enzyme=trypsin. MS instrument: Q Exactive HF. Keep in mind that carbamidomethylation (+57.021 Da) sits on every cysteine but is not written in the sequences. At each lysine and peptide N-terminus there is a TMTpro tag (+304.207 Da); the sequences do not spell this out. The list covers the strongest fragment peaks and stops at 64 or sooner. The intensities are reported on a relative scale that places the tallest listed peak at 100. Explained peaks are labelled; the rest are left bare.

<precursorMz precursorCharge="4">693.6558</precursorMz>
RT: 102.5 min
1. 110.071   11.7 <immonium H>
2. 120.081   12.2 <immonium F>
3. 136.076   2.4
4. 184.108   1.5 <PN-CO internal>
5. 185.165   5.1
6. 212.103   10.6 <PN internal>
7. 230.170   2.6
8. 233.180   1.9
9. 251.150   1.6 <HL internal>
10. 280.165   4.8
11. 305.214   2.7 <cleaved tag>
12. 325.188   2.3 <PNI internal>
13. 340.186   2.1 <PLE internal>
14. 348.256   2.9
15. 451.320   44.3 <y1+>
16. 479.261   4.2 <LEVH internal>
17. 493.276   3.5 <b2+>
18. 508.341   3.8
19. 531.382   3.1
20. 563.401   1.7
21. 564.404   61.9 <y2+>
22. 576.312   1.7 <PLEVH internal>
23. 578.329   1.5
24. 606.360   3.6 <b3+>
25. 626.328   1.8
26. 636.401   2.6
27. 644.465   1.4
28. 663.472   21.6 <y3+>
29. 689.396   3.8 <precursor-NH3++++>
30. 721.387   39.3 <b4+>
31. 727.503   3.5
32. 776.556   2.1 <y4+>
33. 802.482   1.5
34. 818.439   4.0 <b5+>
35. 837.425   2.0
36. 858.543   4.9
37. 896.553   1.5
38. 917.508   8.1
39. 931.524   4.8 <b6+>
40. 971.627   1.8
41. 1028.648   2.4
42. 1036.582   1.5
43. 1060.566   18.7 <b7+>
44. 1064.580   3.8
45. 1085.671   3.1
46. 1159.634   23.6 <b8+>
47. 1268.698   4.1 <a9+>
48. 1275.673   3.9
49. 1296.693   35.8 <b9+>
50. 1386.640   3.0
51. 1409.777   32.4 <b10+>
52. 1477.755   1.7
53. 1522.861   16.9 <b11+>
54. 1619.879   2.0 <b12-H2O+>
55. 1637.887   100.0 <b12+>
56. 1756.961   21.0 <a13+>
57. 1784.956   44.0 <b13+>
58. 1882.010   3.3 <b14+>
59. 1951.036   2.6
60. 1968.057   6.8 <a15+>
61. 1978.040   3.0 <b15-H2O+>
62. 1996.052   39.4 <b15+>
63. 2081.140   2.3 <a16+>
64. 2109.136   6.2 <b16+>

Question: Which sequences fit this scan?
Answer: GMLDPLEVHLLDFPNIVIK - 99%

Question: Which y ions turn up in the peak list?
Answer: y1, y2, y3 and y4.

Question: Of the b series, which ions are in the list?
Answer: b2, b3, b4, b5, b6, b7, b8, b9, b10, b11, b12, b13, b14, b15 and b16.

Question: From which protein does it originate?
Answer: Pre-mRNA-processing-splicing factor 8 (Prpf8, G3V6H2), residues 1867 to 1885.

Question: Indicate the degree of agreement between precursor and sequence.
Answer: The calculated value is m/z 693.6561, and the resulting error is -0.4 ppm.